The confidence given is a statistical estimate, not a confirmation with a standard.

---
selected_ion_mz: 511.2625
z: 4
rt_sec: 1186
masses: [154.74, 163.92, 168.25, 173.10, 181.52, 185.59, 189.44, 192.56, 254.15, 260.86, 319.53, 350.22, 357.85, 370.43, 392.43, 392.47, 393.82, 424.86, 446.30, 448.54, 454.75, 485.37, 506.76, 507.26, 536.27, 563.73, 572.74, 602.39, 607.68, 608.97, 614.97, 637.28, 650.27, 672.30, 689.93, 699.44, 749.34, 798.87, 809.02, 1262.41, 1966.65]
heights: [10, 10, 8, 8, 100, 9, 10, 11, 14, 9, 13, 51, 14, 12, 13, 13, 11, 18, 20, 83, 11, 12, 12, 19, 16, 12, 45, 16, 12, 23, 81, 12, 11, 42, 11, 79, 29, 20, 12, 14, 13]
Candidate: AKEGRDFASHEDPGVLSVK
Assignment confidence: good
Mods: none
Monoisotopic mass: 2041.0229 Da
Cleavages seen: 5 of 18
Source protein: Transaldolase (CHLRE_01g032650v5, A0A2K3E6V1)
Residues: 261-279
Protein's organism: Chlamydomonas reinhardtii
Order not shown by the fragments: A1-K2, E3-D12, L16-K19
Peak labels:
448.54  b12+++
614.97  y17+++
699.44  y7
350.22  y7++
672.30  b12++
749.34  b14++
798.87  b15++
446.30  y4
602.39  y6
254.15  internal-PGV
506.76  precursor-H2O++++

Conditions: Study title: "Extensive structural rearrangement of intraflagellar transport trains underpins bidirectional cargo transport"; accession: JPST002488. This one is from Chlamydomonas reinhardtii. Recorded for this sample: strain: CC-4422 (dhc1b-3, mt+); genotype: dhc1b-3 temperature-sensitive dynein-2 heavy chain mutant; material: cilia; treatment: 34 °C for 10 hours, in situ DSSO cross-linking; medium: Tris-acetate-phosphate (TAP); extract: DSSO cross-linked peptides, size exclusion chromatography fraction; fraction: SEC C4. Peptides were produced with trypsin as the protease. Instrument of acquisition: Orbitrap Eclipse.